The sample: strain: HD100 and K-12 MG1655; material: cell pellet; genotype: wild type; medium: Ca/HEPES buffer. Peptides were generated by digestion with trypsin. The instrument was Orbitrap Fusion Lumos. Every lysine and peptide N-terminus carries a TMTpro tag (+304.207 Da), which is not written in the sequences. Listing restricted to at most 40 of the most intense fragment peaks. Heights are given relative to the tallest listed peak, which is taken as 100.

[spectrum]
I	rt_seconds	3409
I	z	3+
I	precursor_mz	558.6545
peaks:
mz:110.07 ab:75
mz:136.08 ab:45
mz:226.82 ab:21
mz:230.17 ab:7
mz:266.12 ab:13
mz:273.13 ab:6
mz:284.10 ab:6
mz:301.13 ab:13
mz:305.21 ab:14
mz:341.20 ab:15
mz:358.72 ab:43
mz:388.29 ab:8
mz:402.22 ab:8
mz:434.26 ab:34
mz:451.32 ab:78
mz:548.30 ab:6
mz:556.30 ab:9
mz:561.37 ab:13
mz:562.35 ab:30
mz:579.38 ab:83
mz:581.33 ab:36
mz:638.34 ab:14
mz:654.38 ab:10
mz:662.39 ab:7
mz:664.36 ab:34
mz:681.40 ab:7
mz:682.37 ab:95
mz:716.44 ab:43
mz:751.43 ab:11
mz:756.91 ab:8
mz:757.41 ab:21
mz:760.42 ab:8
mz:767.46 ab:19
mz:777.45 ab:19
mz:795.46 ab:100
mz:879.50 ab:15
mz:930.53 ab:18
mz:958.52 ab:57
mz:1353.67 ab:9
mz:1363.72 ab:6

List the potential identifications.
EFTLYHQK (99%)

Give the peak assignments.
110.07 (immonium H), 136.08 (immonium Y), 266.12 (int(HQ)), 273.13 (int(YH-CO)), 301.13 (int(YH)), 305.21 (cleaved tag), 358.72 (y3++), 434.26 (b1), 451.32 (y1), 548.30 (b6++), 561.37 (y2-H2O), 562.35 (y2-NH3), 579.38 (y2), 581.33 (b2), 654.38 (a3), 664.36 (b3-H2O), 682.37 (b3), 716.44 (y3), 767.46 (a4), 777.45 (b4-H2O), 795.46 (b4), 879.50 (y4), 930.53 (a5), 958.52 (b5)

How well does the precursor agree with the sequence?
-1.0 ppm, based on a calculated m/z of 558.6551.